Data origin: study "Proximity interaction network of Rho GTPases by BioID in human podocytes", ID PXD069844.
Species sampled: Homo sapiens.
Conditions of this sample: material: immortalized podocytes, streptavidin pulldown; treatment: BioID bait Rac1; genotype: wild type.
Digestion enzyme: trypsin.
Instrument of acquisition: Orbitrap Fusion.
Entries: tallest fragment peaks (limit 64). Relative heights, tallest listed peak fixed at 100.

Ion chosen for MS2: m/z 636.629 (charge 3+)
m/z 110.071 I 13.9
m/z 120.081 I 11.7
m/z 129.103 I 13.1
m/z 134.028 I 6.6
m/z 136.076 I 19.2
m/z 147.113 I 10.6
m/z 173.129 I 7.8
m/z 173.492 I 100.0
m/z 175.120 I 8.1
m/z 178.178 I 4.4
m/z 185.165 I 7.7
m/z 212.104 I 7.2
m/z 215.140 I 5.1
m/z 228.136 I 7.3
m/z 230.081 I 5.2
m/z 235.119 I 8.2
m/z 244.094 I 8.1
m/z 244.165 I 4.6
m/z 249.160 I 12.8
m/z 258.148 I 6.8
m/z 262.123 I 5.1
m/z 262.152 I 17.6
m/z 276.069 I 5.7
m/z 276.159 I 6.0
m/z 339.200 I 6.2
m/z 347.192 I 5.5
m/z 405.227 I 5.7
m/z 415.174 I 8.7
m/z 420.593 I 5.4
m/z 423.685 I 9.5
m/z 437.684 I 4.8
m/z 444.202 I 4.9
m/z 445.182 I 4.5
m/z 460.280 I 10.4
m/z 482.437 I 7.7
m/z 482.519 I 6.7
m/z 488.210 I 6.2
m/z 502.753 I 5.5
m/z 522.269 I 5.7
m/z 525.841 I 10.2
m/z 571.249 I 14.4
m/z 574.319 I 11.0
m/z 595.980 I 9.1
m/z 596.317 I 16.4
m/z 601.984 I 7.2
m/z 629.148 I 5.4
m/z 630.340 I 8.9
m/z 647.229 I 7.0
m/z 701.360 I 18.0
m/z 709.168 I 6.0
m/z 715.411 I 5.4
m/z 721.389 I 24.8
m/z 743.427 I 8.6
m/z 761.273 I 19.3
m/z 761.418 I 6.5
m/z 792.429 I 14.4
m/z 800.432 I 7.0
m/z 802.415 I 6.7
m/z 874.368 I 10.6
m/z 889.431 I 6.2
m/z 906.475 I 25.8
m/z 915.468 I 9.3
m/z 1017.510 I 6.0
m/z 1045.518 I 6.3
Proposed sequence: C(+58.01)NAHYNLQNAFNLAEK (0.99)
Monoisotopic mass: 1906.8632 Da; Order not shown by the fragments: C1-N2, A3-Y5
Peaks accounted for:
| m/z | ion |
|---|---|
| 906.475 | y8 |
| 721.389 | y6 |
| 761.273 | b6 |
| 136.076 | Imm-Y |
| 792.429 | y7 |
| 110.071 | Imm-H |
| 129.103 | y1-H2O |
| 120.081 | Imm-F |
| 574.319 | y5 |
| 874.368 | b7 |
| 147.113 | y1 |
| 460.280 | y4 |
| 415.174 | internal HYN |
| 647.229 | b5 |
| 258.148 | y2-H2O |
| 134.028 | a1 |
| 889.431 | y8-NH3 |
| 1017.510 | y9-NH3 |
| 276.159 | y2 |
| 276.069 | b2 |
| 347.192 | y3 |
| 437.684 | b7^2+ |